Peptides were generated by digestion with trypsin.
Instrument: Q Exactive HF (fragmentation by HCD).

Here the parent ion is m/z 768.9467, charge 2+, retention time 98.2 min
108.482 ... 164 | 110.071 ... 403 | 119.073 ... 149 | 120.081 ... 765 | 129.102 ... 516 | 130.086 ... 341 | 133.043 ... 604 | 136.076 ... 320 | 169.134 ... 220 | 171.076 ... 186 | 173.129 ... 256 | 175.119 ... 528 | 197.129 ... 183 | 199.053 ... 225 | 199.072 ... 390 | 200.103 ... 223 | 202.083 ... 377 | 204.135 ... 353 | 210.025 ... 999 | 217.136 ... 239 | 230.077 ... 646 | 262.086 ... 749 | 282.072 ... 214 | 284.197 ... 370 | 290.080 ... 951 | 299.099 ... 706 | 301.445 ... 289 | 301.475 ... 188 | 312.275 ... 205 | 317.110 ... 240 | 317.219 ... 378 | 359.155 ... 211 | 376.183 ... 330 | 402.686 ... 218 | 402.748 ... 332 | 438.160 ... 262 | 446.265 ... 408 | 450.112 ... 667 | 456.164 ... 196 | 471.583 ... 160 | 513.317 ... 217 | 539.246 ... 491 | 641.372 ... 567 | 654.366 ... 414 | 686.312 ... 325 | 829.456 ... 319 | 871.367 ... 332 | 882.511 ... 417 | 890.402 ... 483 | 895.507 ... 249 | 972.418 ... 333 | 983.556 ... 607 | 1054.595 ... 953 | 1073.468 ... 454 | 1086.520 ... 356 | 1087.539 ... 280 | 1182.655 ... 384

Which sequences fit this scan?
LGLAQATLQGAGAPLR
Reliability: 99%

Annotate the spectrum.
y1 175.119 | b3 284.197 | y5 513.317 | y7 641.372 | y9 882.511 | y10 983.556 | y11 1054.595 | y12 1182.655

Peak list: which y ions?
y1, y5, y7, y9, y10, y11 and y12.